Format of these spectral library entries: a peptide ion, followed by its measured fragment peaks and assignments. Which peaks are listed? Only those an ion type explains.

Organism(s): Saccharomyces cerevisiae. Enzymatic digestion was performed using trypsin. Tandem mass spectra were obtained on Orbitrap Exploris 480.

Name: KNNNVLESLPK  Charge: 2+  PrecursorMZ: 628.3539
[101.107,8] "a1"; [129.102,48] "y1-H2O"; [130.087,3] "y1-NH3"; [147.113,14] "y1"; [226.119,5] "b2-NH3"; [226.155,18] "y2-H2O"
[227.138,1] "y2-NH3"; [229.093,4] "internal NN"; [243.145,3] "b2"; [244.166,100] "y2"; [285.654,1] "b5^2+"; [312.156,2] "internal LES-H2O"
[328.160,3] "internal NNV"; [330.166,2] "internal LES"; [340.161,2] "b3-NH3"; [342.197,2] "b6^2+"; [343.136,3] "internal NNN"; [357.188,1] "b3"
[357.250,4] "y3"; [442.203,5] "internal NNNV"; [444.282,8] "y4"; [450.233,1] "b8^2+"; [454.205,5] "b4-NH3"; [471.236,2] "b4"
[542.305,3] "a5"; [553.269,6] "b5-NH3"; [555.301,2] "b10^2+"; [570.298,8] "b5"; [573.325,6] "y5"; [619.841,11] "prec-NH3^2+"
[655.387,1] "a6"; [666.357,3] "b6-NH3"; [683.384,6] "b6"; [686.409,13] "y6"; [785.479,6] "y7"; [795.399,3] "b7-NH3"
[812.429,7] "b7"; [881.448,7] "b8-H2O"; [882.440,6] "b8-NH3"; [984.546,5] "a9"; [994.531,6] "b9-H2O"; [995.521,8] "b9-NH3"
[1012.543,13] "b9"; [1013.556,14] "y9"; [1110.576,2] "y10-NH3"; [1127.605,15] "y10"
ID confidence: near certain, 99%

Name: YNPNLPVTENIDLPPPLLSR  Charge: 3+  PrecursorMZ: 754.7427
[102.055,2] "imm E"; [136.076,17] "imm Y"; [169.134,3] "internal PV-CO"; [175.119,2] "y1"; [183.149,2] "internal LP-CO"; [184.108,2] "internal NP-CO"
[197.128,3] "internal PV"; [200.139,3] "internal NL-CO"; [201.123,2] "internal VT"; [211.145,2] "internal LP"; [212.103,17] "internal NP"; [226.081,1] "internal EN-H2O"
[228.133,3] "internal NL"; [231.096,2] "internal TE"; [244.092,2] "internal EN"; [250.119,2] "a2"; [261.087,3] "b2-NH3"; [262.150,2] "y2"
[278.113,10] "b2"; [280.165,3] "internal PVT-H2O"; [293.190,4] "y5^2+"; [298.175,3] "internal PVT"; [325.187,13] "internal PNL"; [341.716,21] "y6^2+"
[343.160,4] "internal NID"; [345.140,4] "internal TEN"; [375.235,2] "y3"; [390.242,31] "y7^2+"; [427.219,3] "internal PVTE"; [439.229,3] "internal NPNL"
[458.226,1] "internal TENI"; [472.184,3] "b4-NH3"; [488.321,1] "y4"; [489.208,4] "b4"; [521.307,5] "internal PNLPV"; [541.261,8] "internal PVTEN"
[574.301,3] "a5"; [585.265,8] "b5-NH3"; [585.372,14] "y5"; [602.293,15] "b5"; [654.345,5] "internal PVTENI"; [665.404,3] "y6-NH3"
[682.425,28] "y6"; [761.471,1] "y7-H2O"; [762.456,5] "y7-NH3"; [779.477,100] "y7"; [798.413,3] "b7"; [892.562,14] "y8"
[899.455,1] "b8"; [1007.589,24] "y9"; [1011.486,1] "b9-NH3"; [1028.508,2] "b9"; [1120.667,3] "y10"; [1125.526,1] "b10-NH3"
[1142.542,2] "b10"; [1370.670,1] "b12"
ID confidence: near certain, 99%